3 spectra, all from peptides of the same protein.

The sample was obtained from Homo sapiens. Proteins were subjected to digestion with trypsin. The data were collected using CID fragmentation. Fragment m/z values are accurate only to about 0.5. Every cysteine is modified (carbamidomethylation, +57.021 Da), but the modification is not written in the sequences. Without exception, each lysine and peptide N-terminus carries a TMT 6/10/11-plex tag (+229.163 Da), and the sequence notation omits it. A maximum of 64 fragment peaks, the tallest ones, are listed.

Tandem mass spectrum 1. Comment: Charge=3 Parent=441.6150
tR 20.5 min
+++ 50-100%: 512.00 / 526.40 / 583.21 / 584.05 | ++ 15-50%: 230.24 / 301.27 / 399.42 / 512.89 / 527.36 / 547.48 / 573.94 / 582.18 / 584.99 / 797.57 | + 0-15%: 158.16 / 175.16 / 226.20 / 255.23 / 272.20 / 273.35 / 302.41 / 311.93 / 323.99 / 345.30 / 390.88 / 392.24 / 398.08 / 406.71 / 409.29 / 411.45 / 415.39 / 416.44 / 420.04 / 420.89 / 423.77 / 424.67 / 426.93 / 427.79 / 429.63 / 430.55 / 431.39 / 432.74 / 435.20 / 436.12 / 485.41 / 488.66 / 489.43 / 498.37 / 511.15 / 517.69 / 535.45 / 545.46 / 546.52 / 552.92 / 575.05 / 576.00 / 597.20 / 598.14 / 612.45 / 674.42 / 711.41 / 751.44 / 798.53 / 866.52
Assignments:
- y1, 175.16
- y2, 272.20
- y5, 797.57
- y5^2+, 399.42
- y7^2+, 512.00
- b1, 301.27
- y1-NH3, 158.16
- y2-NH3, 255.23
- a3, 498.37
- b3 or b6^2+, 526.40
- y5 isotope, 798.53
First choice: APQPAKPR
Posterior probability: 98%
Lower-ranked matches: none found

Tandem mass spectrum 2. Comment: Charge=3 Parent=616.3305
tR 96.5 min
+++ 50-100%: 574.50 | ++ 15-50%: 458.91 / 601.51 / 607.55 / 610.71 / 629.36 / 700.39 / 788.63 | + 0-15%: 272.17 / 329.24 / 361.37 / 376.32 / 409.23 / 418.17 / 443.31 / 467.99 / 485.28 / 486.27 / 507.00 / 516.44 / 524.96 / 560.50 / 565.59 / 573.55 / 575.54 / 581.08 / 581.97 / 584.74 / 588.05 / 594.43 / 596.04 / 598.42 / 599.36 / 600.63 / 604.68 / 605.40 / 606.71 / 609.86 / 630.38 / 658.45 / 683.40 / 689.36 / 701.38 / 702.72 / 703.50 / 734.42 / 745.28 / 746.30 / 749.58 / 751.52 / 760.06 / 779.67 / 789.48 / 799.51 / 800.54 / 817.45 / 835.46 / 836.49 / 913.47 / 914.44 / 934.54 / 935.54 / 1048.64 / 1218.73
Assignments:
- y2, 272.17
- y3, 329.24
- y4, 443.31
- y5, 629.36
- y6, 700.39
- y7, 799.51
- y8, 913.47
- y9^2+, 507.00
- b6, 734.42
- b7, 835.46
- b8, 934.54
- b8^2+, 467.99
- b9, 1048.64
- b9^2+, 524.96
- b10^2+, 574.50
- b11, 1218.73
- b11^2+, 609.86
- b12^2+, 702.72
- b13^2+, 760.06
- b14^2+, 788.63
- y6-NH3, 683.40
- b7-H2O, 817.45
- b8-H2O^2+, 458.91
- precursor-H2O^3+, 610.71
- y5 isotope, 630.38
- y6 isotope, 701.38
- y7 isotope, 800.54
- b7 isotope, 836.49
- y8 isotope, 914.44
- b8 isotope, 935.54
First choice: AAGTGFTVNVAWNGPR
Posterior probability: 99%
Lower-ranked matches: none found

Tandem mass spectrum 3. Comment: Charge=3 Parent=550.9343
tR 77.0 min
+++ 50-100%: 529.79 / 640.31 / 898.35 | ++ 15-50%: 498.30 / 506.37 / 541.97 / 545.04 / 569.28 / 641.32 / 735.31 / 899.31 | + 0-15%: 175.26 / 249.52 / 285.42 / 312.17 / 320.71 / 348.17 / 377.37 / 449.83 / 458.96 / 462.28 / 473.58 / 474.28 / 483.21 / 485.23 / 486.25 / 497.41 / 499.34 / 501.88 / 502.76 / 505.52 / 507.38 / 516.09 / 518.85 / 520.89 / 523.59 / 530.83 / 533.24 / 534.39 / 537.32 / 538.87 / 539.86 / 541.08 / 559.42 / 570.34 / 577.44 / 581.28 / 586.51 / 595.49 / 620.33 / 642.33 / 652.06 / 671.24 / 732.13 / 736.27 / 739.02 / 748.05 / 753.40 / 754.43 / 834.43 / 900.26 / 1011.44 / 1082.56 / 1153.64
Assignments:
- y2, 312.17
- y3, 498.30
- y4, 569.28
- y5, 640.31
- y5^2+, 320.71
- y6, 753.40
- y7^2+, 458.96
- b4, 620.33
- b5, 735.31
- b6, 898.35
- b6^2+, 449.83
- b7, 1011.44
- b7^2+, 506.37
- b8, 1082.56
- b8^2+, 541.97
- b9, 1153.64
- b9^2+, 577.44
- b11^2+, 739.02
- b8-H2O^2+ or b8-NH3^2+, 533.24
- precursor-H2O^3+, 545.04
- y3 isotope, 499.34
- y4 isotope, 570.34
- y5 isotope, 641.32
- b5 isotope, 736.27
- y6 isotope, 754.43
- b6 isotope, 899.31
First choice: M[Oxidation]GDADYLAAWHR
Posterior probability: 99%
Lower-ranked matches: none found

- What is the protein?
  Protein deacetylase HDAC6 (HDAC6, Q9UBN7).

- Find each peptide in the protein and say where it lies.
  AAGTGFTVNVAWNGPR (694-709), MGDADYLAAWHR (710-721), APQPAKPR (855-862).

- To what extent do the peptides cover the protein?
  The coverage comes to 36 of 1215 residues, or 3%.